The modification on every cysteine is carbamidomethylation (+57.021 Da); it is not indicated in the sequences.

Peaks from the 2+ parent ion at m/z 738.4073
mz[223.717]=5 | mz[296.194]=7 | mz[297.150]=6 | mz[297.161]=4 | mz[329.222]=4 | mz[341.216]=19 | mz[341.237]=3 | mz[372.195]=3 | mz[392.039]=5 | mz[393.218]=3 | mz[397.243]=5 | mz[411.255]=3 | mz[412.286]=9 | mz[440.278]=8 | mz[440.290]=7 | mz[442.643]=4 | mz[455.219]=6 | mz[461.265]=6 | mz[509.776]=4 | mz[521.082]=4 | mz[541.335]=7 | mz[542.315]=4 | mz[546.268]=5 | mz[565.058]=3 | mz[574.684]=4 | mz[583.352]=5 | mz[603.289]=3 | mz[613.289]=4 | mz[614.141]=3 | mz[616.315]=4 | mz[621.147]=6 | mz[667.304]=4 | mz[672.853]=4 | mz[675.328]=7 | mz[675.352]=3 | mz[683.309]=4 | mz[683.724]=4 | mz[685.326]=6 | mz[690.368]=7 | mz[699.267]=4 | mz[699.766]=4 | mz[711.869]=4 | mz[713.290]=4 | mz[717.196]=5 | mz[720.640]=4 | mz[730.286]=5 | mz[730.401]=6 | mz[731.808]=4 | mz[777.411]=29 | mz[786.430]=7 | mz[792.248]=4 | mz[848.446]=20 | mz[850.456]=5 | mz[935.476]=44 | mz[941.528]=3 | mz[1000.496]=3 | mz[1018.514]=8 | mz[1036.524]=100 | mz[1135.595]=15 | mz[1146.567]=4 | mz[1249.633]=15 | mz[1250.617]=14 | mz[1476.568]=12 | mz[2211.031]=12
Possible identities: {"LINVTSASTQVTNK": "90%", "LLNVTSASTQVTNK": "10%"}
The sequence fits with Ile and with Leu.
Error: +0.6 ppm | Share of listed intensity explained: 54% | Measured neutral mass: 1474.800 Da | Residues the ladder does not order: T9-Q10, V11-K14
Marked peaks (first sequence):
* 1036.524 = y10
* 935.476 = y9
* 777.411 = y7
* 848.446 = y8
* 341.216 = b3
* 1249.633 = y12
* 1135.595 = y11
* 1018.514 = y10-H2O
* 690.368 = y6
* 786.430 = b8
* 440.290 = b4
* 541.335 = b5
* 461.265 = y4
* 672.853 = y13-H2O++
* 616.315 = y12-H2O++

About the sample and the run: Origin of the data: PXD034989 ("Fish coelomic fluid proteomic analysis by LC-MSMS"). Proteins were cut into peptides with trypsin. MS used: timsTOF Pro.